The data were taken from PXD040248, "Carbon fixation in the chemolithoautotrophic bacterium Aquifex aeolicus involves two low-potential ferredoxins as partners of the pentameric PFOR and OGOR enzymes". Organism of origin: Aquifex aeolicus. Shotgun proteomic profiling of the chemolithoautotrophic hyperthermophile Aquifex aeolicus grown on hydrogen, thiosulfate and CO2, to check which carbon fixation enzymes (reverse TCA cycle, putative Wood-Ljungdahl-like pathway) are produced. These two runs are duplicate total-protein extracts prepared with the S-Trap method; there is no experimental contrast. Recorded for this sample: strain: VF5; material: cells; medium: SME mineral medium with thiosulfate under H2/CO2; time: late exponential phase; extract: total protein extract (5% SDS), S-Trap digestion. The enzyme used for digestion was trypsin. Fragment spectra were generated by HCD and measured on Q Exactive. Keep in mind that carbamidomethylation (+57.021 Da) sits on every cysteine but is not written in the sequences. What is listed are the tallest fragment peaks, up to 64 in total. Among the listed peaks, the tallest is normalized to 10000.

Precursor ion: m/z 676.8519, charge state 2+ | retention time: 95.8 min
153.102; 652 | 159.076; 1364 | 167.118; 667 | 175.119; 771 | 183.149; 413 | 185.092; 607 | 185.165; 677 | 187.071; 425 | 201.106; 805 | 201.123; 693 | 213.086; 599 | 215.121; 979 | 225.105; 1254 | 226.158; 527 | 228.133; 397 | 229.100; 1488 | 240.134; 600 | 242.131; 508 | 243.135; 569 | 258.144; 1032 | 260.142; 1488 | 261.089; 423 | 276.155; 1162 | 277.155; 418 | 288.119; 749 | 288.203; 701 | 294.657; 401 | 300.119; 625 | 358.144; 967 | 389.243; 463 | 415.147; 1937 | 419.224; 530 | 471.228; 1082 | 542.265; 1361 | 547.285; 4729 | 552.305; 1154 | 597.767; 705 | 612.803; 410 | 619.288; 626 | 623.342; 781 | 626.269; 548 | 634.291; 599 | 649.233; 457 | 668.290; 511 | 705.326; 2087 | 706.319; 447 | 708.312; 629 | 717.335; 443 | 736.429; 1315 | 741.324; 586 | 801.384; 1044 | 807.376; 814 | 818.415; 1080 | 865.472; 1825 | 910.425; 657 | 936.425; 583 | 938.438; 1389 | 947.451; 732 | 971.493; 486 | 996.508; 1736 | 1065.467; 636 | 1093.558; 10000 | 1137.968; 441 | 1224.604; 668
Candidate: KMPMELAYIEK (secure)
Formula: C61H101N13O17S2; Theoretical neutral mass: 1351.6880 Da; Error: +0.9 ppm; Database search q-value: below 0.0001; Species: Aquifex aeolicus; Measured neutral mass: 1351.689 Da; Residues the ladder does not order: E10-K11
Peak assignments: 201.11 (int(MP-CO)), 229.10 (int(MP)), 242.13 (b2-H2O), 243.14 (int(EL)), 258.14 (y2-H2O), 260.14 (b2), 261.09 (int(ME)), 276.16 (y2), 277.16 (int(YI)), 358.14 (int(PME)), 389.24 (y3), 471.23 (int(PMEL)), 542.27 (int(PMELA)), 547.29 (y9++), 552.31 (y4), 612.80 (y10++), 623.34 (y5), 705.33 (int(PMELAY)), 736.43 (y6), 865.47 (y7), 947.45 (b8-NH3), 996.51 (y8), 1093.56 (y9), 1224.60 (y10)